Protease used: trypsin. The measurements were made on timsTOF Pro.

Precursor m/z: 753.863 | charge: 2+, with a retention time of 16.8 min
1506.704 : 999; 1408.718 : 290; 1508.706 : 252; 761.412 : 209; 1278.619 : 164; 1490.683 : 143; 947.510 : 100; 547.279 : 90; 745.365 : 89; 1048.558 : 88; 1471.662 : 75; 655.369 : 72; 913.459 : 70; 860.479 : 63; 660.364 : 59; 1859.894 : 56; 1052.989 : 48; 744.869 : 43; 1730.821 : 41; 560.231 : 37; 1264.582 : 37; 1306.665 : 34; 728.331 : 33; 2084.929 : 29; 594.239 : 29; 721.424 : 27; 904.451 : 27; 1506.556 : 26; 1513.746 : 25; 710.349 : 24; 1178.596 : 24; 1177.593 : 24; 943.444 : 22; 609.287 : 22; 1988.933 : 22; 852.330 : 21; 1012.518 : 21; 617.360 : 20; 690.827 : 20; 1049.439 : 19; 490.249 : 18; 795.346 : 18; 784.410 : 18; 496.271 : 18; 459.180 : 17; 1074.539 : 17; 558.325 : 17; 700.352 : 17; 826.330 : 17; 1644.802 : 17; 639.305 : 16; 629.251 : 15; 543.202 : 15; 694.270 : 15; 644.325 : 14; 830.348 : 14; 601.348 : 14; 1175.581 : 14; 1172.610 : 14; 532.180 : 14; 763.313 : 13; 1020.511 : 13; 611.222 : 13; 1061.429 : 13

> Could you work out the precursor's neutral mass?
1505.711 Da [(m/z − 1.00728) × 2].

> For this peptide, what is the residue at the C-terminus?
Arginine [R].

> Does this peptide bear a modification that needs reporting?
No reportable modification.

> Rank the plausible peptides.
SNQETSVTIGESVR, very strong

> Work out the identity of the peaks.
761.412: y7; 947.510: y9; 547.279: y5; 1048.558: y10; 860.479: y8; 660.364: y6; 744.869: parent-H2O(2+); 560.231: b5; 710.349: y13(2+); 1178.596: y11 13C; 1177.593: y11; 459.180: b4; 629.251: b6-H2O; 543.202: b5-NH3; 644.325: y12-H2O(2+); 830.348: b8-NH3

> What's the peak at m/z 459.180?
m/z 459.180, ion b4, the first 4 residues (SNQE), charge 1+.

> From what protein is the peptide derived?
ribose-phosphate diphosphokinase (PDIGIT_LOCUS12339, A0A9W4UQL1), residues 38 to 51.